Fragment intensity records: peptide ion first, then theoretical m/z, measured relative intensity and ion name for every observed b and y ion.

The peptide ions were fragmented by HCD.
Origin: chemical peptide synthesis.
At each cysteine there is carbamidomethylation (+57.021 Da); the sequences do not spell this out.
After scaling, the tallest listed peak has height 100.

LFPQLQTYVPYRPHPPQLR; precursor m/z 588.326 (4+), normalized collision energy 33
175.119	12	y1
257.161	1	y4^2
261.160	8	b2
305.687	18	y5^2
420.904	9	y10^3
513.314	10	y4
610.367	7	y5
622.344	6	y15^3
630.852	100	y10^2
680.386	16	y11^2
697.381	9	y17^3
747.426	2	y6
761.917	17	y12^2
812.441	35	y13^2
844.479	6	y7
876.471	26	y14^2
933.013	34	y15^2
997.042	7	y16^2

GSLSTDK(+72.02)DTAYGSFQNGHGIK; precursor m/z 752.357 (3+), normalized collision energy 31
145.061	2	b2
147.113	6	y1
258.145	2	b3
260.197	1	y2
317.218	3	y3
345.177	2	b4
450.738	1	y8^2
454.277	1	y4
494.254	1	y9^2
511.299	2	y5
625.342	2	y6
639.815	1	y12^2
747.852	1	y14^2
753.400	100	y7
847.910	1	y15^2
876.395	1	b8
900.469	3	y8
905.424	2	y16^2
955.948	1	y17^2
987.501	1	y9
998.438	1	b19^2
999.464	3	y18^2
1044.522	5	y10
1056.006	1	y19^2
1099.522	1	y20^2
1207.585	4	y11
1278.623	1	y12
1379.670	1	y13
1494.697	1	y14

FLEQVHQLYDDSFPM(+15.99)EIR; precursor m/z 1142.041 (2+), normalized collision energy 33
175.119	59	y1
261.160	100	b2
288.203	74	y2
390.202	57	b3
417.246	12	y3
518.261	87	b4
564.281	6	y4
617.329	49	b5
661.334	54	y5
754.388	76	b6
808.402	10	y6
833.880	28	y13^2
882.447	91	b7
895.434	59	y7
995.531	64	b8
1010.461	36	y8
1011.965	5	y16^2
1125.488	29	y9
1158.594	11	b9
1273.621	14	b10
1288.551	48	y10
1388.648	22	b11
1401.635	50	y11
1475.680	11	b12
1529.694	30	y12
1622.749	15	b13
1666.753	29	y13

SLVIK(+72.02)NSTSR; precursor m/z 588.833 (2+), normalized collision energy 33
175.119	19	y1
201.123	73	b2
262.151	6	y2
300.192	34	b3
363.199	6	y3
382.698	9	y6^2
413.276	4	b4
439.241	13	y7^2
450.231	13	y4
488.775	3	y8^2
564.274	52	y5
764.390	95	y6
877.474	100	y7
976.542	52	y8

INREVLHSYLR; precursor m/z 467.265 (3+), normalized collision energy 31
175.119	63	y1
228.134	4	b2
288.203	13	y2
338.182	39	y5^2
431.748	17	b7^2
444.259	8	y7^2
451.266	22	y3
475.264	14	b8^2
513.278	12	b4
538.298	100	y4
556.796	2	b9^2
586.830	3	y9^2
612.346	25	b5
613.338	9	b10^2
643.852	12	y10^2
675.357	35	y5
725.430	51	b6

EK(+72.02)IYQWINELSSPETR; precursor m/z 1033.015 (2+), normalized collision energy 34
175.119	25	y1
276.167	35	y2
330.166	100	b2
405.209	15	y3
443.250	39	b3
502.262	46	y4
589.294	27	y5
606.313	4	b4
676.326	44	y6
734.372	6	b5
789.410	36	y7
918.453	17	y8
920.451	10	b6
1032.496	97	y9
1145.580	71	y10
1147.578	10	b8
1331.659	79	y11
1459.718	34	y12
1622.781	55	y13
1735.865	14	y14

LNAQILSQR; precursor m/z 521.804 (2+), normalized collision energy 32
175.119	37	y1
228.134	79	b2
299.171	44	b3
303.178	12	y2
390.210	64	y3
408.240	44	y7^2
427.230	17	b4
503.294	85	y4
540.314	6	b5
616.378	82	y5
653.398	1	b6
744.436	43	y6
815.473	100	y7
868.489	1	b8
929.516	15	y8